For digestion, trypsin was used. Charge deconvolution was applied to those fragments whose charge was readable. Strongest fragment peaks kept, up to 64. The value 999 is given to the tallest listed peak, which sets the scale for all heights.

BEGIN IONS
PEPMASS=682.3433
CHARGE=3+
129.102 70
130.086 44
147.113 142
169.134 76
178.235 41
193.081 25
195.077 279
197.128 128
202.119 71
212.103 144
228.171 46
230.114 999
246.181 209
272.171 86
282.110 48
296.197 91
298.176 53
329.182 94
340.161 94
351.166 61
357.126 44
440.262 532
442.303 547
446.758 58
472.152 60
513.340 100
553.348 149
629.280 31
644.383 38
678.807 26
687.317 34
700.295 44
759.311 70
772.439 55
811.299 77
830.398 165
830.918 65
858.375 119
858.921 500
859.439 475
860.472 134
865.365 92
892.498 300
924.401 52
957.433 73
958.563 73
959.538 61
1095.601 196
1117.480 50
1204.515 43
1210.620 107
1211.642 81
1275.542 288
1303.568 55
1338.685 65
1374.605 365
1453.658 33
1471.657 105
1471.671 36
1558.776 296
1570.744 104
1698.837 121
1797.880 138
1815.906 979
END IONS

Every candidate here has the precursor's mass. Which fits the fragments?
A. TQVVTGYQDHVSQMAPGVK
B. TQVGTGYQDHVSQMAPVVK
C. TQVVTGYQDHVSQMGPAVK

B - TQVGTGYQDHVSQMAPVVK. Matches among the b and y ions: 6 for A, 14 for B and 6 for C.

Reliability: near certain, 99%
Ion assignments: 147.113 [y1], 246.181 [y2], 442.303 [y4], 513.340 [y5], 644.383 [y6], 772.439 [y7], 1095.601 [y10], 1210.620 [y11], 1338.685 [y12], 1558.776 [y14], 858.921 [y16^2], 1815.906 [y17], 230.114 [b2], 329.182 [b3], 129.102 [y1-H2O], 130.086 [y1-NH3], 228.171 [y2-H2O], 1698.837 [y16-H2O], 212.103 [b2-H2O], 202.119 [a2], 169.134 [internal PV-CO], 197.128 [internal PV], 296.197 [internal PVV]